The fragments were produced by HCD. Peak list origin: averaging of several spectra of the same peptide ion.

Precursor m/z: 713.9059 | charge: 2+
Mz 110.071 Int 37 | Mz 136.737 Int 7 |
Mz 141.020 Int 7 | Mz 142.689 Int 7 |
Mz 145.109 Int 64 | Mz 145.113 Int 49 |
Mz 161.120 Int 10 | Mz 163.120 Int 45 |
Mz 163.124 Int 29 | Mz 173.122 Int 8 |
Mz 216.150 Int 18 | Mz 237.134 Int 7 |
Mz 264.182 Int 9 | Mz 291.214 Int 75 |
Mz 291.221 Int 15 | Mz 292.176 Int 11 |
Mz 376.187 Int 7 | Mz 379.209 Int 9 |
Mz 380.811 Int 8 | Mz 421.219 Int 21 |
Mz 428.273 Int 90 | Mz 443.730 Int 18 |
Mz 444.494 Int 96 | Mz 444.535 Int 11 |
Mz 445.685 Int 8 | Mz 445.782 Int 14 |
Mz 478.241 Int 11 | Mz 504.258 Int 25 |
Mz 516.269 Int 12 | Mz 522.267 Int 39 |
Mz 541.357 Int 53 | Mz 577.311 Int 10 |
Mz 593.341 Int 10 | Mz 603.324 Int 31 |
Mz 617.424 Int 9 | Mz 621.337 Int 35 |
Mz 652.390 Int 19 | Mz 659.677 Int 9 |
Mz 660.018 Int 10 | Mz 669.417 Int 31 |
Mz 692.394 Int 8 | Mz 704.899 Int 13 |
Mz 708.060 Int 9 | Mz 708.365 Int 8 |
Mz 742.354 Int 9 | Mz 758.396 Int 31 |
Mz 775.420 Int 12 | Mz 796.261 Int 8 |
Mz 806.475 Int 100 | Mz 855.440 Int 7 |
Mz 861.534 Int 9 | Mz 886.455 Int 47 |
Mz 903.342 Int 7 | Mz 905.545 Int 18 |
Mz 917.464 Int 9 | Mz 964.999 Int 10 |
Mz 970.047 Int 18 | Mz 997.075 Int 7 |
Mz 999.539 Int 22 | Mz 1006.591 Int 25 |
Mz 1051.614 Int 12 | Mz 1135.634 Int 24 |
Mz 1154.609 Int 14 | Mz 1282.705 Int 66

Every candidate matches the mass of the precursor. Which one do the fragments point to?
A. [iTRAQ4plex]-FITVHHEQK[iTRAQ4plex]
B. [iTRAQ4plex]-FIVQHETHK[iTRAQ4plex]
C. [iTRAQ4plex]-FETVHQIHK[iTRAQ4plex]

C, peptide [iTRAQ4plex]-FETVHQIHK[iTRAQ4plex].

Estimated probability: 0.99
Fragment annotation: 291.214 y1+; 428.273 y2+; 541.357 y3+; 669.417 y4+; 806.475 y5+; 905.545 y6+; 1006.591 y7+; 1135.634 y8+; 292.176 b1+; 421.219 b2+; 522.267 b3+; 621.337 b4+; 758.396 b5+; 886.455 b6+; 443.730 b6++; 999.539 b7+; 652.390 y4-NH3+; 504.258 b3-H2O+; 603.324 b4-H2O+; 264.182 a1+; 593.341 a4+; 704.899 p-H2O++; 237.134 internal-VH; 379.209 internal-HQI; 516.269 internal-HQIH; 110.071 immonium H; 145.109 tag ion